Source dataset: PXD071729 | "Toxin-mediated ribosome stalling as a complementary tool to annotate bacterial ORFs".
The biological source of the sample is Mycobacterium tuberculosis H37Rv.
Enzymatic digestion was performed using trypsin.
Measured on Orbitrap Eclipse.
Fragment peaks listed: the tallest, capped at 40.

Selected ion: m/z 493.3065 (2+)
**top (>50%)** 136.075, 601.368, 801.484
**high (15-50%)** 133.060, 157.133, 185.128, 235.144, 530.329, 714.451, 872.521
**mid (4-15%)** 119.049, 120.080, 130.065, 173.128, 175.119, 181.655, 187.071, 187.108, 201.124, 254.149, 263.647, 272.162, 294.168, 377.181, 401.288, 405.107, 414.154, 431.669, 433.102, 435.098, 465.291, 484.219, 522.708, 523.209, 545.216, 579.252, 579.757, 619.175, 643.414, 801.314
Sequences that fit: {"LASLAELLR": "very high, 99%"}
PTMs: none; Precursor mass error: +1.7 ppm; Explained intensity: 58%; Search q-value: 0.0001; From protein: NADPH-ferredoxin reductase FprA (fprA, P9WIQ3)
Annotation:
- a2, 157.13
- internal-SL-CO, 173.13
- y1, 175.12
- b2, 185.13
- internal-SL, 201.12
- b3-H2O, 254.15
- b3, 272.16
- y3, 401.29
- y4, 530.33
- y5, 601.37
- y6, 714.45
- y7, 801.48
- y8, 872.52